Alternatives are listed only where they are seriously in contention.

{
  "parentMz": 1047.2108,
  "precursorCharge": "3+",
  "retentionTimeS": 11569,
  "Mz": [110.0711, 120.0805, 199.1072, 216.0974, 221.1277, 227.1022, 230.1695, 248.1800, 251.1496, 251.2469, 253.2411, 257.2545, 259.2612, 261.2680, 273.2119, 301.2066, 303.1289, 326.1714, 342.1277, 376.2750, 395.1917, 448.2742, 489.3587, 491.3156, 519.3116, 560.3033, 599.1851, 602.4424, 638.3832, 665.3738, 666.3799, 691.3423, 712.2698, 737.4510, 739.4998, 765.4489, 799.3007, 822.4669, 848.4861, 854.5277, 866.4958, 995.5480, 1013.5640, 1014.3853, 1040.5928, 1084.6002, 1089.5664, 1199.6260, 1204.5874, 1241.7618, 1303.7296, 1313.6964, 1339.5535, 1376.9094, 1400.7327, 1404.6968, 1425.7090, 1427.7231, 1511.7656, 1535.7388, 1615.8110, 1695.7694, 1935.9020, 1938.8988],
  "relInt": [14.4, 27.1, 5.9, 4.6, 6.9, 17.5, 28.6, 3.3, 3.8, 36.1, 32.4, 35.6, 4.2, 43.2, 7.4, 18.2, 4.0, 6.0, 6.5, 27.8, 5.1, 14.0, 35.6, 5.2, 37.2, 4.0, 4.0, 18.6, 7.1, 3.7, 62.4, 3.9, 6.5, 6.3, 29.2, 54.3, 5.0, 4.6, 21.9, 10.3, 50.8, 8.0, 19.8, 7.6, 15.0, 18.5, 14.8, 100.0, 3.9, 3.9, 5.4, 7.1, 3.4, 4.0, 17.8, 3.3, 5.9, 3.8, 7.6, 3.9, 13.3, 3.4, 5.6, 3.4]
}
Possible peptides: {"[TMT6plex]-AFAFVTFADPEVSQSLC[Carbamidomethyl]GEDHIIK[TMT6plex]": "99%"}
Mods: a TMT 6/10/11-plex tag on the N-terminus, carbamidomethylation on C17 and a TMT 6/10/11-plex tag on K24
Molecular formula: C137[13C]8H221N31[15N]2O42S
Calculated monoisotopic mass: 3138.6102 Da
Precursor error: +0.1 ppm
Intensity explained: 72%
Bonds covered: 18 of 23
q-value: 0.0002
From protein: TAR DNA-binding protein 43 (MGAL_10B069397, A0A8B6E5C5)
Measured neutral mass: 3138.611 Da
Order not shown by the fragments: P10-E11, V12-Q14, L16-C17, G18-E19
Annotated peaks:
376.2750 y1+ +K[TMT6plex]
489.3587 y2+ +I
602.4424 y3+ +I
739.4998 y4+ +H
854.5277 y5+ +D
1040.5928 y7+ +GE
1313.6964 y9+ +LC[Carbamidomethyl]
1400.7327 y10+ +S
301.2066 b1+ +[TMT6plex]-A
448.2742 b2+ +F
519.3116 b3+ +A
666.3799 b4+ +F
765.4489 b5+ +V
866.4958 b6+ +T
1013.5640 b7+ +F
1084.6002 b8+ +A
1199.6260 b9+ +D
1425.7090 b11+ +PE
1511.7656 y11-NH3+
848.4861 b6-H2O+
995.5480 b7-H2O+
273.2119 a1+
491.3156 a3+
638.3832 a4+
737.4510 a5+
199.1072 int PE-CO
216.0974 int SQ
227.1022 int PE
251.1496 int HI
303.1289 int SQS
326.1714 int PEV
342.1277 int DPE
110.0711 imm. H
120.0805 imm. F
230.1695 whole tag

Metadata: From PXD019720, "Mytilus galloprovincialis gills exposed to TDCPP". Sample: Mytilus galloprovincialis. Gill proteins extracted in urea/thiourea/CHAPS, pooled (4 gills), acetone-precipitated, reduced, alkylated, trypsin-digested, TMT6plex-labelled, high-pH reversed-phase fractionated (8 fractions); nanoLC-MS/MS on an LTQ Orbitrap Elite. Sample conditions: run type: fraction series; material: gills; mixed conditions: control, solvent control (acetone) and TDCPP 10 µg/L at 7 and 28 days; extract: high pH reversed-phase peptide fraction; fraction: fraction 7. Protease: trypsin. These spectra were measured on LTQ Orbitrap Elite.